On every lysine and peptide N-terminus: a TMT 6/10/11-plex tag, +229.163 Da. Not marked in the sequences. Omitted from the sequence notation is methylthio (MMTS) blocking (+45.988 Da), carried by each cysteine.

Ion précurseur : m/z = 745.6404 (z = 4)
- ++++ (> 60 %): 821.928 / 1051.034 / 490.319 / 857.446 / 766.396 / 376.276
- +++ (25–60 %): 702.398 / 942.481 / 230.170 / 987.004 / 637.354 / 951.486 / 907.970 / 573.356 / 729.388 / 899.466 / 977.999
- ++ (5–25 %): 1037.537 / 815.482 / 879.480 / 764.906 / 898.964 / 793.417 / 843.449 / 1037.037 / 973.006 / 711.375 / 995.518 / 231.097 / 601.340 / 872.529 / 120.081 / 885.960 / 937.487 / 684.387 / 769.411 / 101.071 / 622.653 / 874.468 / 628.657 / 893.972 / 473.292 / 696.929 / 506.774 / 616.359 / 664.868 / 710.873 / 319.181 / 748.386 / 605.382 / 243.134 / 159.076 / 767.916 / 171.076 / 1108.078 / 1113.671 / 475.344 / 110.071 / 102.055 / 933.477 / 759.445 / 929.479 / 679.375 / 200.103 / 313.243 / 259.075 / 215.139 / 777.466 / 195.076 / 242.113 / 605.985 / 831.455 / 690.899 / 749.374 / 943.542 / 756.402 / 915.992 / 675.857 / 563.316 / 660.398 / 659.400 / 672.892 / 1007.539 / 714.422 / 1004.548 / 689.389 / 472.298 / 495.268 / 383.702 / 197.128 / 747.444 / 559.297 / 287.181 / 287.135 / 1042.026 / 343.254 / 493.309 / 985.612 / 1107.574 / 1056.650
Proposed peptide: LEEISERLEEAGGATSAQIEM(+15.99)NK [99%]
Mods: oxidation on M21; Molecular formula: C119[13C]8H213N31[15N]2O46S; Calculated mass: 2978.5272 Da; Explained intensity: 71%; Bond coverage: 18 of 22
Peak annotations: imm. Q at 101.071; imm. E at 102.055; int SA at 159.076; int AQ at 200.103; int EI-CO at 215.139; tag ion at 230.170; int EI at 243.134; int SAQ at 287.135; y3-CH4SO^2+ at 287.181; y3^2+ at 319.181; b1 at 343.254; y1 at 376.276; y4^2+ at 383.702; b2 at 472.298; y2-NH3 at 473.292; y2 at 490.319; y6-H2O^2+ at 495.268; y3-CH4SO at 573.356; b3 at 601.340; y3 at 637.354; b9^2+ at 664.868; y4-CH4SO at 702.398; b4 at 714.422; b10^2+ at 729.388; y4-H2O at 748.386; y4-NH3 at 749.374; b11^2+ at 764.906; y4 at 766.396; b12^2+ at 793.417; y5-CH4SO at 815.482; b13^2+ at 821.928; b14^2+ at 857.446; y5 at 879.480; b15-H2O^2+ at 898.964; b15-H2O^2+ isotope at 899.466; b15^2+ at 907.970; b16-H2O^2+ at 942.481; y6-CH4SO at 943.542; b16^2+ at 951.486; b17-H2O^2+ at 977.999; b17^2+ at 987.004; y6 at 1007.539; b18-H2O^2+ at 1042.026; b18^2+ at 1051.034; b19^2+ at 1107.574; b19^2+ isotope at 1108.078

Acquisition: Sampled organism(s): Mus musculus. Experimental condition: strain: C57BL/6J; material: quadriceps muscle; extract: TiO2 phosphopeptide enrichment (acetyl-lysine flow-through); sex: male; mixed groups: young, aged, aged + Corylin, pooled reference. Digestion was done with trypsin. MS/MS acquired on Orbitrap Fusion Lumos.